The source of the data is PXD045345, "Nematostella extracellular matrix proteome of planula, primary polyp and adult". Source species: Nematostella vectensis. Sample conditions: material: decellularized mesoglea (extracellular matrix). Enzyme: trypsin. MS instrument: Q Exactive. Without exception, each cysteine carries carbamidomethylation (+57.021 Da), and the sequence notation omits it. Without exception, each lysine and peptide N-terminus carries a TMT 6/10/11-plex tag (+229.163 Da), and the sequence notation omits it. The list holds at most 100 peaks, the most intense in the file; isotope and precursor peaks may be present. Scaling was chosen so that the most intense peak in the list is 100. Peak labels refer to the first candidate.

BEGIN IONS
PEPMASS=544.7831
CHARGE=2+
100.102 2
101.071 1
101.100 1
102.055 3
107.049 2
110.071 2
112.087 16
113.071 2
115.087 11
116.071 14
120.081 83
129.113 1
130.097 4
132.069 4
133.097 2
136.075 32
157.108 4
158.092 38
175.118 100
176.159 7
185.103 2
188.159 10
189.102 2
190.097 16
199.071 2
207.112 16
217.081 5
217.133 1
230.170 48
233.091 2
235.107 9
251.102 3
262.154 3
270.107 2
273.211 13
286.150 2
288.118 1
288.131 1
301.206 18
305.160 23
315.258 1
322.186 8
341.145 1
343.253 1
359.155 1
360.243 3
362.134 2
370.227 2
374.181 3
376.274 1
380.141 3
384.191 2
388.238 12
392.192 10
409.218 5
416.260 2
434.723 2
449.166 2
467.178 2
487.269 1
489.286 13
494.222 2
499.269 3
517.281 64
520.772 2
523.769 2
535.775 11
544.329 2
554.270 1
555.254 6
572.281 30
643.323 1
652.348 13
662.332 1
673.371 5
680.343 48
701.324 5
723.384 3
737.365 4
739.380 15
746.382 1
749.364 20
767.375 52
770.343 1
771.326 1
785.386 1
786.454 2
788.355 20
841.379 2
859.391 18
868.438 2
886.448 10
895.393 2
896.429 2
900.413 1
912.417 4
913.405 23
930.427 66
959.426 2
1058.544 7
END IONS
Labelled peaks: 175.118 y1+ +R, 322.186 y2+ +F, 409.218 y3+ +S, 572.281 y4+ +Y, 701.324 y5+ +E, 788.355 y6+ +S, 301.206 b1+ +A, 388.238 b2+ +S, 517.281 b3+ +E, 680.343 b4+ +Y, 767.375 b5+ +S, 157.108 y1-H2O+, 158.092 y1-NH3+, 305.160 y2-NH3+, 392.192 y3-NH3+, 554.270 y4-H2O+, 555.254 y4-NH3+, 770.343 y6-H2O+, 771.326 y6-NH3+, 370.227 b2-H2O+, 499.269 b3-H2O+, 662.332 b4-H2O+, 749.364 b5-H2O+, 896.429 b6-H2O+, 273.211 a1+, 360.243 a2+, 489.286 a3+, 652.348 a4+, 739.380 a5+, 535.775 parent-H2O++, 199.071 internal SE-H2O, 207.112 internal SF-CO, 217.081 internal SE, 233.091 internal YS-H2O, 235.107 internal SF, 251.102 internal YS, 467.178 internal SEYS, 102.055 immonium E, 112.087 immonium R-NH3, 120.081 immonium F, 129.113 immonium R, 136.075 immonium Y, 230.170 intact tag
Sequence: ASEYSFR
Confidence: high
Elemental formula: C46[13C]4H74N11[15N]O15
Monoisotopic mass: 1087.5501 Da
Error: +1.4 ppm
Intensity explained: 73%
Cleavages seen: 6 of 6
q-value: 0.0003
Protein match: Tektin (NEMVEDRAFT_v1g116976, A7SG13)
Taxon: Nematostella vectensis
Residues the ladder does not order: none